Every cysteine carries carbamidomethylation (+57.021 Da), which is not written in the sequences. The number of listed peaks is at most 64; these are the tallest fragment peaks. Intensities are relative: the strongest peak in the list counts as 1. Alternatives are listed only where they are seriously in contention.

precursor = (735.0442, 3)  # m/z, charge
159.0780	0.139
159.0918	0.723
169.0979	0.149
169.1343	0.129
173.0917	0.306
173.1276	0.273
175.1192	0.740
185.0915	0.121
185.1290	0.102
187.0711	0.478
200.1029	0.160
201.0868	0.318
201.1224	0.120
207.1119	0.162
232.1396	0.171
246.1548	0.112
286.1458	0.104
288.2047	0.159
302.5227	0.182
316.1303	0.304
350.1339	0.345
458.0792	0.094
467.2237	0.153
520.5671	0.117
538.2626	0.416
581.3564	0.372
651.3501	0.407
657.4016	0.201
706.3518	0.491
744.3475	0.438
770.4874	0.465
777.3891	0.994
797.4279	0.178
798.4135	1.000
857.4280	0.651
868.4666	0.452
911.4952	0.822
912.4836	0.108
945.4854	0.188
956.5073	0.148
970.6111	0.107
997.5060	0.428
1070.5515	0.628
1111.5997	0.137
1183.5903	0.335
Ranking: {"SRGIYEAPAM[Oxidation]SLLFIAYER": "99%"}
PTMs: oxidation on M10; Monoisotopic mass: 2202.1143 Da; Precursor error: -1.6 ppm; Intensity explained: 47%; Cleavages seen: 10 of 18; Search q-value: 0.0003; Source protein: Argininosuccinate synthase (argG, A0ACD4B6H0); Protein positions: 288-306; Observed mass: 2202.111 Da; Stretches of unproven order: S1-E6, P8-A9, S11-L12, Y17-E18
Fragment assignments: y(1) at 175.1192; y(3) at 467.2237; y(4) at 538.2626; y(5) at 651.3501; y(6) at 798.4135; y(7) at 911.4952; y(9) at 1111.5997; b(6) at 706.3518; b(7) at 777.3891; b(9) at 945.4854; internal AP at 169.0979; internal EA-CO at 173.0917; internal SL-CO at 173.1276; internal IA at 185.1290; internal EA at 201.0868; internal SL at 201.1224; internal PAM[Oxidation] at 316.1303

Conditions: Species of origin: Microbacterium sp. Conditions of this sample: strain: HG3. Enzymatic digestion was performed using trypsin. Spectra from Q Exactive HF.